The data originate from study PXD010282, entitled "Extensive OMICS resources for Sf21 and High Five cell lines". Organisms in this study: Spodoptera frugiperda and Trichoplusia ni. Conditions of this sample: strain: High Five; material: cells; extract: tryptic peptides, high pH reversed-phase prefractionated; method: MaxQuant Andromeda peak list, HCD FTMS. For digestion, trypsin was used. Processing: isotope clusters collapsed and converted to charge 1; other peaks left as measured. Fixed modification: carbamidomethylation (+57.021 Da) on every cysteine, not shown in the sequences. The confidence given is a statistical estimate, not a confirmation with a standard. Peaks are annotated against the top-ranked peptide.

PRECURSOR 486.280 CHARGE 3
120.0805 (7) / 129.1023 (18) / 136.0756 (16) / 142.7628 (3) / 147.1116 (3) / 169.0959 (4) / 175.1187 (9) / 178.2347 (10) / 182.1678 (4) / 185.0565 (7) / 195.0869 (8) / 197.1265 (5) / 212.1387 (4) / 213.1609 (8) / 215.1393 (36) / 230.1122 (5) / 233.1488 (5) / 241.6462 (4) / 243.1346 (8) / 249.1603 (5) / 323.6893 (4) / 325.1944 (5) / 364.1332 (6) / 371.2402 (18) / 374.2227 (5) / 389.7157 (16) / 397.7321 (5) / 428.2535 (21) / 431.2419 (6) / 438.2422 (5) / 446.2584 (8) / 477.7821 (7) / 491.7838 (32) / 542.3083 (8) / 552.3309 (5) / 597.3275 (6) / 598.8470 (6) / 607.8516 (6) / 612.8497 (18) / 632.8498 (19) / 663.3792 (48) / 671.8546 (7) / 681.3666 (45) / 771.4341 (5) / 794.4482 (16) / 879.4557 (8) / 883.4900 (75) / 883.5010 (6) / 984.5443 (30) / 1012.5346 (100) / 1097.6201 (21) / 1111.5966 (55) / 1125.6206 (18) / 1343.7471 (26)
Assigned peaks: y2+ +LT (233.1488); y6+ (663.3792); y11++ (607.8516); y12+ +E (1343.7471); b2+ +LE (243.1346); b6+ (681.3666); b7+ +L (794.4482); b7++ (397.7321); b8++ +P (446.2584); b10+ +PH (1125.6206); b11++ +V (612.8497); y9-NH3+ (984.5443); y11-H2O++ (598.8470); b4-H2O+ (438.2422); a2+ (215.1393); a10+ (1097.6201); internal PPHV (431.2419)
Sequences that fit:
  LEGRPQLPPHVLT (0.99)
Modified residues: none
Calculated monoisotopic mass: 1455.8198 Da
Explained intensity: 37%
Bond coverage: 7 of 12
Residues whose order the peaks leave open: G3-Q6, P9-H10, L12-T13